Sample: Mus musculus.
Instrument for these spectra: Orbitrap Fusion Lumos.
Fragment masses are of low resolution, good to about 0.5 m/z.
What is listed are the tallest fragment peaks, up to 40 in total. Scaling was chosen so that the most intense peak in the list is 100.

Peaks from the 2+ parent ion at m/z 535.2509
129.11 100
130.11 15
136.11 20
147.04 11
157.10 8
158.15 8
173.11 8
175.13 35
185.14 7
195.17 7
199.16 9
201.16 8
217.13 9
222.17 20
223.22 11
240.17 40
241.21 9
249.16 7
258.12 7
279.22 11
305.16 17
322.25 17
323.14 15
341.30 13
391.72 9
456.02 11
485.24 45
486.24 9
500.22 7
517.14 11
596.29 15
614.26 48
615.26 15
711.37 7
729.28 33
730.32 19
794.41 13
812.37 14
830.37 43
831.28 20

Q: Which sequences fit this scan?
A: (-17.03)-QKTDEYFR
Match probability: 99%
Not ruled out: none

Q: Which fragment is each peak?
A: 614.26 = y4, 485.24 = y3, 830.37 = y6, 240.17 = b2, 175.13 = y1, 729.28 = y5, 136.11 = immonium Y, 831.28 = y6 M+1, 222.17 = b2-H2O, 322.25 = y2, 305.16 = y2-NH3, 615.26 = y4 M+1, 596.29 = y4-H2O, 812.37 = y6-H2O, 341.30 = b3, 486.24 = y3 M+1, 158.15 = y1-NH3, 157.10 = y1-H2O, 711.37 = y5-H2O

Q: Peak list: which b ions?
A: b2 and b3.

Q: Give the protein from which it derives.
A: TBC1 domain family member 15 (Tbc1d15, Q9CXF4), residues 361 to 368.

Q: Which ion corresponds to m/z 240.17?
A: For m/z 240.17, the assignment is b2: the first 2 residues (QK), charge 1+.

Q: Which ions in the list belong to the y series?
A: y1, y2, y3, y4, y5 and y6.